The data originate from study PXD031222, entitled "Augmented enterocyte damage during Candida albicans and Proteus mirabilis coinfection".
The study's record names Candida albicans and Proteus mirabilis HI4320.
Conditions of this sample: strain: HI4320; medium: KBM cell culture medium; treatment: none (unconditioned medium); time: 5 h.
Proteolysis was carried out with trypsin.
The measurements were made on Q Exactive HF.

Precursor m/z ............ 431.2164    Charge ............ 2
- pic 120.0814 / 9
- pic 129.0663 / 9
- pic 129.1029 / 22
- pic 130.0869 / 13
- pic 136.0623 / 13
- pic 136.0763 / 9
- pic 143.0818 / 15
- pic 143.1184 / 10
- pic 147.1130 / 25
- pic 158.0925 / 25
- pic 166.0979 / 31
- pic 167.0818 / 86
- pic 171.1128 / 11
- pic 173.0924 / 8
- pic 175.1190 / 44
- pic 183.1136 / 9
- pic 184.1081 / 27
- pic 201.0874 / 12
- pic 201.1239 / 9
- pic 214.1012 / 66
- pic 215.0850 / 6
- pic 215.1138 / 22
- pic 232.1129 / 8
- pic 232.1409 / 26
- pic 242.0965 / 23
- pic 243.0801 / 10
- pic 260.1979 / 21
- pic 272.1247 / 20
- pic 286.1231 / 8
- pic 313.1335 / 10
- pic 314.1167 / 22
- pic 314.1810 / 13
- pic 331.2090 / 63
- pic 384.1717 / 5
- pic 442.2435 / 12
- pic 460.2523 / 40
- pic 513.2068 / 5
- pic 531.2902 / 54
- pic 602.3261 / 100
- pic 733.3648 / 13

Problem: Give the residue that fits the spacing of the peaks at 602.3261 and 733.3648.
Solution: The observed gap, 131.0387, agrees with the residue mass of methionine (M), 131.0405.

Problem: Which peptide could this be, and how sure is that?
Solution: QMAAEVGR (confidence 99%)

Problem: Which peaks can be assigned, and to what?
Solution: 175.1190 y1, 232.1409 y2, 331.2090 y3, 460.2523 y4, 531.2902 y5, 602.3261 y6, 733.3648 y7, 158.0925 y1-NH3, 215.1138 y2-NH3, 314.1810 y3-NH3, 442.2435 y4-H2O, 242.0965 b2-H2O, 243.0801 b2-NH3, 313.1335 b3-H2O, 314.1167 b3-NH3, 384.1717 b4-H2O, 232.1129 a2, 143.0818 internal AA, 173.0924 internal AE-CO, 201.0874 internal AE, 272.1247 internal AAE

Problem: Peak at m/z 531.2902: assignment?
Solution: The signal at m/z 531.2902 is annotated y5: the last 5 residues (AEVGR), charge 1+.